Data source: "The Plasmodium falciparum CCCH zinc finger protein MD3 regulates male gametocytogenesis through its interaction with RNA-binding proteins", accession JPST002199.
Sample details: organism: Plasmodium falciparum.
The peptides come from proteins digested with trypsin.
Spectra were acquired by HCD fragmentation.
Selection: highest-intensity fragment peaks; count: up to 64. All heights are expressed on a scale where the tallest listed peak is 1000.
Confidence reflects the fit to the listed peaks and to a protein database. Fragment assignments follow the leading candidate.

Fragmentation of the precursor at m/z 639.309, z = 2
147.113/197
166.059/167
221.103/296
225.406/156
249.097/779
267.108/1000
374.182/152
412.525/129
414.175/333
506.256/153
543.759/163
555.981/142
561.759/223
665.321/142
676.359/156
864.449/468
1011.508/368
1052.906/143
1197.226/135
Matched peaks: y1 147.11, y5 506.26, y7 676.36, y9 864.45, y10 1011.51, b2 267.11, b3 414.18, b2-H2O 249.10
Proposed peptides:
- EHFTSGISNASK - 90%
Molecular formula: C54H84N16O20 | Calculated monoisotopic mass: 1276.6048 Da | Backbone bonds with an ion: 5 of 11 | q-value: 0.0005 | Observed mass: 1276.603 Da | Order taken from the database: E1-H2, T4-S5, G6-I7, S8-S11